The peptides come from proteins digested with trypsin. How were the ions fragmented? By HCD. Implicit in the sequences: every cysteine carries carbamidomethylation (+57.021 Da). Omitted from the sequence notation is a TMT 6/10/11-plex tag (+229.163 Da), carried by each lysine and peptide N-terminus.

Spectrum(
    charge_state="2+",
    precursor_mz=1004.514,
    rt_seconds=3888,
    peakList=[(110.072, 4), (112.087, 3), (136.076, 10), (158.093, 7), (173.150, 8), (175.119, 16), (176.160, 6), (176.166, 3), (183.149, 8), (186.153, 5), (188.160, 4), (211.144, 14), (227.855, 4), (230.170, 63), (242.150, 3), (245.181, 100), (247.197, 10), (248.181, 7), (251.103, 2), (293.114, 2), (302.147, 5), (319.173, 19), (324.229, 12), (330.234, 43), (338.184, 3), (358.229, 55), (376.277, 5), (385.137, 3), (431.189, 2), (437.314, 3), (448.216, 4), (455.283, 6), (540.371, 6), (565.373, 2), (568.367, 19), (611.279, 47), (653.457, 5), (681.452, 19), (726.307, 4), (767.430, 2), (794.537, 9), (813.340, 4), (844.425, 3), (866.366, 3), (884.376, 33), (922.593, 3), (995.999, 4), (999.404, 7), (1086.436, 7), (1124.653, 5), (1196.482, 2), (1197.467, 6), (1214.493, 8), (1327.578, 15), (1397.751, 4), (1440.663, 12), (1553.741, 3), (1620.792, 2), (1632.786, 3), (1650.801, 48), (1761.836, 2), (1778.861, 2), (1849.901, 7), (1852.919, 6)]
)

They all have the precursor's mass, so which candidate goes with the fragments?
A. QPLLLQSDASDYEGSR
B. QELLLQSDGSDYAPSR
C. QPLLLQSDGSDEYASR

QPLLLQSDASDYEGSR, candidate A. The counts of b and y ions that match are 22 for A, 3 for B and 16 for C.

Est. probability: 0.99
Matched peaks:
230.170 whole tag
358.229 b1+
1650.801 y15+
611.279 y5+
330.234 a1+
884.376 y8+
681.452 b4+
568.367 b3+
319.173 y3+
175.119 y1+
1327.578 y12+
211.144 int. PL
1440.663 y13+
324.229 int. PLL
136.076 imm Y
794.537 b5+
183.149 int. PL-CO
1214.493 y11+
1086.436 y10+
999.404 y9+
158.093 y1-NH3+
455.283 b2+
1197.467 y11-NH3+
540.371 a3+
653.457 a4+
1124.653 b8+
302.147 y3-NH3+
813.340 y7+
1397.751 b11+
726.307 y6+
995.999 p-NH3++
448.216 y4+
1632.786 y15-H2O+
866.366 y8-H2O+
242.150 int. LQ
112.087 imm R-NH3
1553.741 y14+
922.593 b6+
437.314 int. PLLL
431.189 y4-NH3+
1196.482 y11-H2O+
293.114 int. YE
565.373 int. PLLLQ